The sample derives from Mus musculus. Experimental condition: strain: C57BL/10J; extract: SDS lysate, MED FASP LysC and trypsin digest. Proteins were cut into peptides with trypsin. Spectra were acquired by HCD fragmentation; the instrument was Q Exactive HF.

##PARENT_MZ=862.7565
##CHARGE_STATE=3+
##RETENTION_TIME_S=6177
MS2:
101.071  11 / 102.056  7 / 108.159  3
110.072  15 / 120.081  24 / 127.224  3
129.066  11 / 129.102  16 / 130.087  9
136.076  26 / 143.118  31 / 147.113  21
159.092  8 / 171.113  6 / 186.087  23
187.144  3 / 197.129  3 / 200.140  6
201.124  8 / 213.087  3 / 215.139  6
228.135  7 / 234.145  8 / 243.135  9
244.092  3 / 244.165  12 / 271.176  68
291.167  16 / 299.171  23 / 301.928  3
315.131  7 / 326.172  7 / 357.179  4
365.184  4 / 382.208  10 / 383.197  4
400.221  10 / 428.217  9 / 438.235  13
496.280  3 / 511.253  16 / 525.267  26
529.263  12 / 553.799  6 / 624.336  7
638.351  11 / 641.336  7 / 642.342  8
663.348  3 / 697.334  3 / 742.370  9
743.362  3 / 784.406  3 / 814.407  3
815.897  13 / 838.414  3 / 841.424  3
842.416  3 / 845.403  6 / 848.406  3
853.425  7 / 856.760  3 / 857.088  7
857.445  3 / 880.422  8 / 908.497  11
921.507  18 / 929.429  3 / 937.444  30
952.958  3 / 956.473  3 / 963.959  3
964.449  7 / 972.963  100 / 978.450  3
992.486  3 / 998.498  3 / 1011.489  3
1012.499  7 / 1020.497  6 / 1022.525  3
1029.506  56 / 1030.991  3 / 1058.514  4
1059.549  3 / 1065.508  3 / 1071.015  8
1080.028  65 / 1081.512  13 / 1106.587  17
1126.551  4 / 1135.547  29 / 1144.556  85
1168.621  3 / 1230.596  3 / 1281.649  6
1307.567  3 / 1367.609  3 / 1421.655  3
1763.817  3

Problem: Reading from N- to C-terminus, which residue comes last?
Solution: It is lysine (K).

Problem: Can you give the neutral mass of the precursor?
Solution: Multiplying (m/z − 1.00728) by 3 gives a neutral mass of 2585.248 Da.

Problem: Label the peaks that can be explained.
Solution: a2+ (101.071), Imm-E (102.056), Imm-F (120.081), b2+ (129.066), y1-H2O+ (129.102), y1-NH3+ (130.087), GI-CO internal (143.118), y1+ (147.113), GI internal (171.113), b3+ (186.087), TI-CO internal (187.144), TI-H2O internal (197.129), IS internal (201.124), TI internal (215.139), GGI internal (228.135), y2+ (234.145), IE internal (243.135), NE internal (244.092), a4+ (271.176), y3+ (291.167), b4+ (299.171), ANE internal (315.131), GGIE internal (357.179), a5+ (400.221), b5+ (428.217), y4+ (438.235), b6-H2O+ (511.253), y5+ (525.267), b6+ (529.263), b7-H2O+ (624.336), y6+ (638.351), y12++ (641.336), b7+ (642.342), y14++ (742.370), y15++ (815.897), precursor-H2O+++ (856.760), precursor-NH3+++ (857.088), y16++ (880.422), y9+ (921.507), y17++ (937.444), b10+ (956.473), y18-H2O++ (963.959), y18-NH3++ (964.449), y18++ (972.963), y19-H2O++ (1020.497), y19++ (1029.506), y20-H2O++ (1071.015), y20++ (1080.028), y21-H2O++ (1135.547), y21++ (1144.556), y12+ (1281.649)

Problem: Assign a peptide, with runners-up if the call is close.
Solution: AGGIETIANEFSDRCTPSVISFGSK (confidence 99%)

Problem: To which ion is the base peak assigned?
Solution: m/z 972.963 represents y18++, namely the last 18 residues (ANEFSDRCTPSVISFGSK), charge 2+.